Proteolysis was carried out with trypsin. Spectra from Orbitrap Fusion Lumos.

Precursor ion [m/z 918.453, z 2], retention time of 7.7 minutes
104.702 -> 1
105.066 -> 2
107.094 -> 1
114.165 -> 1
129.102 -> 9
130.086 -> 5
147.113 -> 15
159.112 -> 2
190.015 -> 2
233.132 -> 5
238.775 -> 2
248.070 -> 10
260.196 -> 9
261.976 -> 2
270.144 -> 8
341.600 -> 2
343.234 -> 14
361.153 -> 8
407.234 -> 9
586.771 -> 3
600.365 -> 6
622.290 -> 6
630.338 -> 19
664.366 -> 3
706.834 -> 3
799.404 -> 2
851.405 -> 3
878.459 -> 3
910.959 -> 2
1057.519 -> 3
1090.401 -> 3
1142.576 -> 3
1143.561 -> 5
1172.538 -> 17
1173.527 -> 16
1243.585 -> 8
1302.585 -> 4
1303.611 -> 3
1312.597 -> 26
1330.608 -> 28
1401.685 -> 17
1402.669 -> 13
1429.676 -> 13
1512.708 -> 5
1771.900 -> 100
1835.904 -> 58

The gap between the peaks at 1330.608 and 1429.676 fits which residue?
With a residue mass of 99.068, valine (V) matches the gap of 99.068.

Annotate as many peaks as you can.
y(1) +K (147.113), y(2) +L (260.196), y(3) +M[+15.9949] (407.234), y(6) +ASV (664.366), b(2) +SC[+57.0215] (248.070), b(3) +I (361.153), b(5) +LR (630.338), b(10) (1057.519), b(11) +D (1172.538), b(11)++ (586.771), b(12) +A (1243.585), b(12)++ (622.290), b(13) +S (1330.608), b(14) +V (1429.676), y(1)-H2O (129.102), y(1)-NH3 (130.086), y(3)-CH4SO (343.234), b(13)-H2O (1312.597), b(14)-NH3++ (706.834), b(15)-CH4SO (1512.708), a(14) (1401.685), prec (1835.904)

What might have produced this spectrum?
- SC[+57.0215]ILRPGGSEDASVM[+15.9949]LK (firm, 99%)

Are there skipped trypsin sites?
None.